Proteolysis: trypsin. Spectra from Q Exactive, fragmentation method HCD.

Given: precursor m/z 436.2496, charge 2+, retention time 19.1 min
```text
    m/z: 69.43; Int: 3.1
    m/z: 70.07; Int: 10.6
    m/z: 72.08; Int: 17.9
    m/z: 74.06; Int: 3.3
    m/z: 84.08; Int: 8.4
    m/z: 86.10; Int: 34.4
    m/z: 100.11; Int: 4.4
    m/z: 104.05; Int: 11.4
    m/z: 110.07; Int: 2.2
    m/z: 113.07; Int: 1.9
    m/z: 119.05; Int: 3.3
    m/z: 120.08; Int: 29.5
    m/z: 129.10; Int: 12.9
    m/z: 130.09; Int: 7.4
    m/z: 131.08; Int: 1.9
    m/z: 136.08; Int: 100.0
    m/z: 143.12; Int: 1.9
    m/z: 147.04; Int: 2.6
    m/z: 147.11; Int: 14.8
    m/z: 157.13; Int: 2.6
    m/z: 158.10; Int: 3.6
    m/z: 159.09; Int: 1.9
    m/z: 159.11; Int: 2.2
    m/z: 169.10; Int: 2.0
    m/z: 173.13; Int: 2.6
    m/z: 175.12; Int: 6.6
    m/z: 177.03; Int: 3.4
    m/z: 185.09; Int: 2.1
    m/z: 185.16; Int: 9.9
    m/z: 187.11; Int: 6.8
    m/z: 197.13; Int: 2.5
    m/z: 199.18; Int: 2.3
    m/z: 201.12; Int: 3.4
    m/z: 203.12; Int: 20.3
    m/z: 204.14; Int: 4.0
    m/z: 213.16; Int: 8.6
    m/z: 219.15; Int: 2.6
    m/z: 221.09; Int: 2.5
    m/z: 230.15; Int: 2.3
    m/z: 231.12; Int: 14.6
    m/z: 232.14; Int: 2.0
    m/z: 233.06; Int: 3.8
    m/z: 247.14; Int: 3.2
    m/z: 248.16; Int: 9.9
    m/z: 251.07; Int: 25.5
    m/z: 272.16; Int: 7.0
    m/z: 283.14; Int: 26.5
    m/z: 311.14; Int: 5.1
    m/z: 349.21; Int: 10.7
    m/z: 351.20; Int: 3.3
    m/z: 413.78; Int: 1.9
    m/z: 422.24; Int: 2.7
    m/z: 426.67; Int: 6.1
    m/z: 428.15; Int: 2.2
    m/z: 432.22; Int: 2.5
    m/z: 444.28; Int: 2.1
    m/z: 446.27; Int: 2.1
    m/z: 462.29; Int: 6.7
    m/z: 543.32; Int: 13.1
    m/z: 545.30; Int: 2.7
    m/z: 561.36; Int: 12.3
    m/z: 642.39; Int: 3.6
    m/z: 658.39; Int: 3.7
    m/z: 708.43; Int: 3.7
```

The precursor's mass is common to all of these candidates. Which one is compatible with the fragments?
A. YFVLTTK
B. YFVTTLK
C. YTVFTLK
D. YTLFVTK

A. b and y ions matched to peaks: 7 for A, 5 for B, 2 for C and 3 for D.

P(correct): 0.99
What each peak is:
136.08,imm Y
86.10,imm L/I
120.08,imm F
283.14,a2
72.08,imm V
147.11,y1
129.10,y1-H2O
561.36,y5
349.21,y3
185.16,VL-CO internal
248.16,y2
213.16,VL internal
84.08,imm K-NH3
130.09,y1-NH3
462.29,y4
311.14,b2
708.43,y6
74.06,imm T
247.14,FV internal
219.15,FV-CO internal
230.15,y2-H2O
444.28,y4-H2O